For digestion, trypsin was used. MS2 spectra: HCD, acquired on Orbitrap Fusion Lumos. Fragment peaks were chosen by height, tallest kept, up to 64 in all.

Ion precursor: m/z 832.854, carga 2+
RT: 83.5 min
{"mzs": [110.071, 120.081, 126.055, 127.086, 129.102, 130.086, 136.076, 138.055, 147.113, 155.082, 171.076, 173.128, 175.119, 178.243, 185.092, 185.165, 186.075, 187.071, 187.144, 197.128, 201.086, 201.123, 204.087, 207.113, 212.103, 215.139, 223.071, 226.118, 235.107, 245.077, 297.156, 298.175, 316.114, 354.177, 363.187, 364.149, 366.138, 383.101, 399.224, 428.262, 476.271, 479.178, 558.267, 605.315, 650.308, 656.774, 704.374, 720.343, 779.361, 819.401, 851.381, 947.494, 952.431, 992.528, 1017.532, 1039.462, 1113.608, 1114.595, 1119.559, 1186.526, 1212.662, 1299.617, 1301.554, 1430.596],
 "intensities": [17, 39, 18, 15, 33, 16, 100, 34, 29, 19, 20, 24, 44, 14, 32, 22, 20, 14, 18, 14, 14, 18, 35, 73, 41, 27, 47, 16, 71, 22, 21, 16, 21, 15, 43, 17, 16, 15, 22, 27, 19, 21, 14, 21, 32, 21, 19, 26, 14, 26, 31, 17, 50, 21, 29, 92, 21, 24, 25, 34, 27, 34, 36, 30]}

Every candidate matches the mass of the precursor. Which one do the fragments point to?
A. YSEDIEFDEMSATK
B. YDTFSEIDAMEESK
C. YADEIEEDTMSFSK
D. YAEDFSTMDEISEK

Best fit: D
Counting the matched b and y ions gives 1 for A, 2 for B, 5 for C and 14 for D.

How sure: firm, 99%
Ion assignments: 120.08 = F immonium, 129.10 = y1-H2O, 130.09 = y1-NH3, 136.08 = Y immonium, 147.11 = y1, 173.13 = int. IS-CO, 201.09 = int. AE, 201.12 = int. IS, 207.11 = a2, 235.11 = b2, 245.08 = int. ED, 316.11 = int. AED, 363.19 = y3, 364.15 = b3, 476.27 = y4, 479.18 = b4, 605.32 = y5, 720.34 = y6, 851.38 = y7, 952.43 = y8, 1039.46 = y9, 1186.53 = y10, 1301.55 = y11, 1430.60 = y12